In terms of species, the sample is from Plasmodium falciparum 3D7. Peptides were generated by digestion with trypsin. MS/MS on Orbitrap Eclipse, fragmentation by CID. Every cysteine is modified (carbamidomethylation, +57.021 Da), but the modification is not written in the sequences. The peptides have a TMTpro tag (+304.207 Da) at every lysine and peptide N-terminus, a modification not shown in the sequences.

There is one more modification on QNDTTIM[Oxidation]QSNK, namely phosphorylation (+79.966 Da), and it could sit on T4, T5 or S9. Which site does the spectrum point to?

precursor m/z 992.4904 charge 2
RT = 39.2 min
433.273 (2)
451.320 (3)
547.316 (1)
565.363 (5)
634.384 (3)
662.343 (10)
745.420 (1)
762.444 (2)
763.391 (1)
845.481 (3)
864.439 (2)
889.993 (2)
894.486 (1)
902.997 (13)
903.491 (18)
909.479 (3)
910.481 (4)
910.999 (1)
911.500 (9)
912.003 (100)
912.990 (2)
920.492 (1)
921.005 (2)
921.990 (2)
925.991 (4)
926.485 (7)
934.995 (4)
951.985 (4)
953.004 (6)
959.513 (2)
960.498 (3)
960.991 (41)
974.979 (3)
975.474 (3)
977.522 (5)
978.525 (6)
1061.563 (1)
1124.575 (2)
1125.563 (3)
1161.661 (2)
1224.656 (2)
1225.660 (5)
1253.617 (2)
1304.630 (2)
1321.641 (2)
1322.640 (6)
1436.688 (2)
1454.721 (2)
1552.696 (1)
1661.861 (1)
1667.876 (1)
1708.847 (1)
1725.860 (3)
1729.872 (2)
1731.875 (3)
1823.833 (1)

The modified site is S9, giving QNDTTIM[Oxidation]QS[Phospho]NK. The evidence from b5 at 864.439 and b6 at 977.522 fits S9 and not T5. Placement on S9 fits b4 at 763.391, b5 at 864.439 and b6 at 977.522; placement on T4 does not.

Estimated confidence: very strong, 99%
Fragment annotation: y1 = 451.320; y2 = 565.363; y8 = 1322.640; b1 = 433.273; b2 = 547.316; b3 = 662.343; b4 = 763.391; b5 = 864.439; b6 = 977.522; y3-H3PO4 = 634.384; y4-H3PO4 = 762.444; y5-H3PO4 = 909.479; y8-H3PO4 = 1224.656; y8-H2O = 1304.630; b6-H2O = 959.513; b6-NH3 = 960.498; b9-H3PO4 = 1321.641; y5-H3PO4 iso1 = 910.481; b6 iso1 = 978.525